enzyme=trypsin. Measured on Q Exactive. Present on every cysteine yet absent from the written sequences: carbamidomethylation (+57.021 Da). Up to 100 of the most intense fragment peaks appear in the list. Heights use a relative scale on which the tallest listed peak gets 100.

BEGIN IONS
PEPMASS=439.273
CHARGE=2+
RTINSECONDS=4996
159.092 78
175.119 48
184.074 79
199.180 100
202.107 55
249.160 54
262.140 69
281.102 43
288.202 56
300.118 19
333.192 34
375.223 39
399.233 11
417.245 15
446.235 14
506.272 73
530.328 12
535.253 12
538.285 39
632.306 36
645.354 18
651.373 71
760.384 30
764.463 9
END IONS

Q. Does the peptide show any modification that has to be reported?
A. Nope.

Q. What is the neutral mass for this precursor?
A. The value is 876.531 Da, the product of (m/z − 1.00728) and 2.

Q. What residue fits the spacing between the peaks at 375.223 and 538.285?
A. Subtraction gives 163.062, which matches the residue mass of tyrosine (Y) (163.063).

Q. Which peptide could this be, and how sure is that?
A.
1) LILYLDK, probable
2) LIIYLDK, outside chance
Leucine and isoleucine cannot be told apart here.

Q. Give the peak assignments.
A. 199.18 a(2); 651.37 y(5); 262.14 y(2); 375.22 y(3); 538.29 y(4); 764.46 y(6)

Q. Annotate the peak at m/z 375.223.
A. It is y(3) at m/z 375.223: the last 3 residues (LDK), charge 1+.

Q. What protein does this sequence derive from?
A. Complement C3 (LOC106595495, A0A1S3QRL5), residues 1444 to 1450; the same sequence is also encoded elsewhere (other genes: 4).